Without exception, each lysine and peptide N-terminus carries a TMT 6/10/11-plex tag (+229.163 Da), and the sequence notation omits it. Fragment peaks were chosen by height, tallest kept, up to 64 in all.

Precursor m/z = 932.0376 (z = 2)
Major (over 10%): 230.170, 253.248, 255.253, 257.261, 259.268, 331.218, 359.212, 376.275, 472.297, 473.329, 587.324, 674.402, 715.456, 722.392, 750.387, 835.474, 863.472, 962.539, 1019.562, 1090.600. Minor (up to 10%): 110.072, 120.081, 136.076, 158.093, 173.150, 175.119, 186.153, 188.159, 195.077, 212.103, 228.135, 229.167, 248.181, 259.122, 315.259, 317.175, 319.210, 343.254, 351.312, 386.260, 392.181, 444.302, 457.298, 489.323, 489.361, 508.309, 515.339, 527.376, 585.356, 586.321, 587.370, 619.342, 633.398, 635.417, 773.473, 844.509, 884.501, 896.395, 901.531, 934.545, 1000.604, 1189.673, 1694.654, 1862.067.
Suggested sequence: ELDYLVGAVSNPK - secure, 99%
Cleavages seen: 12 of 12 | Protein match: Phosphoglycerate kinase (KIW84_010284, A0A9D5BBA5)
Fragment ions:
376.275 y1+
473.329 y2+
587.370 y3+
674.402 y4+
773.473 y5+
844.509 y6+
901.531 y7+
1000.604 y8+
359.212 b1+
472.297 b2+
587.324 b3+
750.387 b4+
863.472 b5+
962.539 b6+
1019.562 b7+
1090.600 b8+
1189.673 b9+
884.501 y7-NH3+
331.218 a1+
444.302 a2+
722.392 a4+
835.474 a5+
934.545 a6+
212.103 int(NP)
228.135 int(VGA)
392.181 int(LDY)
136.076 Imm-Y
230.170 intact tag

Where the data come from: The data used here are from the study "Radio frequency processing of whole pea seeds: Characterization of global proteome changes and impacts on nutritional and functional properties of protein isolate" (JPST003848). Taxonomy: Lathyrus oleraceus subsp. oleraceus. Conditions of this sample: material: seed protein isolate. The protein sample was treated with trypsin for digestion. Mass spectrometer: Q Exactive.